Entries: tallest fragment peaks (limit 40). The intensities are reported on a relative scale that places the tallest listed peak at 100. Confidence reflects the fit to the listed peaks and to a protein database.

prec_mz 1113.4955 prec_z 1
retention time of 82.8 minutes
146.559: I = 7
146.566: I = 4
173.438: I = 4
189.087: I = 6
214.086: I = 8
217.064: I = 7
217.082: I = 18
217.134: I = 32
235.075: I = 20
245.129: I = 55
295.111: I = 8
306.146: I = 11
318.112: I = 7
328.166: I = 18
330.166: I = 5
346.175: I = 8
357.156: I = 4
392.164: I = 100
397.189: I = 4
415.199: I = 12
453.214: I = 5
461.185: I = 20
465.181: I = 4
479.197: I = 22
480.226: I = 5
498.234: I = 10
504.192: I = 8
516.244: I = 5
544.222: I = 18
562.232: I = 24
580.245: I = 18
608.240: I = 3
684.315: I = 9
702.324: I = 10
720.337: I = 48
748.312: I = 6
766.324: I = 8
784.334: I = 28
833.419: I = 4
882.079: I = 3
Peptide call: SEIPFM(ox)STW (highly likely)
Modified residues: oxidation on M6 | Mass error: +3.0 ppm | Matched intensity: 21% | Bonds covered: 3 of 8 | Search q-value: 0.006 | From protein: Dolichyl pyrophosphate Man9GlcNAc2 alpha-1,3-glucosyltransferase (ALG6, Q9Y672) | Protein positions: 360-368 | Species: Homo sapiens | Precursor neutral mass: 1112.488 Da
Annotation: a2 (189.087), b2 (217.082), y2 (306.146), b3 (330.166), y6-CH4SO (720.337), y6-H2O (766.324), y6 (784.334), y7-CH4SO (833.419)

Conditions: Sample organism: Homo sapiens. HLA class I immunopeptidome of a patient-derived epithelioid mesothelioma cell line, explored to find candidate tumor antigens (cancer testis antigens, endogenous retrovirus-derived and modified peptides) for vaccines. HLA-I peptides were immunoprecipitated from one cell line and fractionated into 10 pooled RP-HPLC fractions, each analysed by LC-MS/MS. Digestion enzyme: none used. Mass spectrometer used: Orbitrap Fusion.